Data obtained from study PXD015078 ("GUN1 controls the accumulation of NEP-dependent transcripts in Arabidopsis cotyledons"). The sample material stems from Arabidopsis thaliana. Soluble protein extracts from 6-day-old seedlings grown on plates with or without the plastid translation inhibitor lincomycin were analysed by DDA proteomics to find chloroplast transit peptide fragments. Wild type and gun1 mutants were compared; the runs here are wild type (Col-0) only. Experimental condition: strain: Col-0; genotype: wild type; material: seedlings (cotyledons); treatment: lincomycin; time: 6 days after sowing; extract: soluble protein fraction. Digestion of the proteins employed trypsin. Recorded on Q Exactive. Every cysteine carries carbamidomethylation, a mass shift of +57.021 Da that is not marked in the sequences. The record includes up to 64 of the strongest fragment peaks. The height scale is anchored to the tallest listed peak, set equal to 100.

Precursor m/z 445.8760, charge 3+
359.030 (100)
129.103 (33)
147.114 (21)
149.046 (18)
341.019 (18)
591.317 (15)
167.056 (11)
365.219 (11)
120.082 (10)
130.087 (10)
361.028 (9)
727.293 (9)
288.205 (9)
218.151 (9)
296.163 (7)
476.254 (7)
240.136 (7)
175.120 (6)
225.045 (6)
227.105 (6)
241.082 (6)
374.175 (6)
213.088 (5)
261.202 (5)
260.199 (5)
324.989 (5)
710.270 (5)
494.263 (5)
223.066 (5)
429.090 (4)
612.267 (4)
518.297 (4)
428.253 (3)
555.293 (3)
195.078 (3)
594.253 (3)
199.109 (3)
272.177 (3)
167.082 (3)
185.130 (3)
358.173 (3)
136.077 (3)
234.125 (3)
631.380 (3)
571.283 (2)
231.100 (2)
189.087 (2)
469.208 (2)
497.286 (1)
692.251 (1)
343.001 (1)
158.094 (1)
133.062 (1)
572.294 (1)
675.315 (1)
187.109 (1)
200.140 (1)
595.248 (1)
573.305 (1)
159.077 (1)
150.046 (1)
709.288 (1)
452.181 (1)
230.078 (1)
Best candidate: EEEKNDPEFAK - confident
PTMs: none; Calculated mass: 1334.5990 Da; Precursor mass error: +5.3 ppm; Explained intensity: 36%; Neutral mass: 1334.606 Da; Stretches of unproven order: E1-D6
Peak assignments:
120.082 imm. F
129.103 y1-18
130.087 y1-17
147.114 y1
200.140 y2-18
218.151 y2
231.100 a2
241.082 b2-18
296.163 y5^2
358.173 internal KND
365.219 y3
374.175 internal PEF
476.254 y4-18
494.263 y4
573.305 y5-18
591.317 y5
595.248 b10^2
612.267 b5-18
727.293 b6-18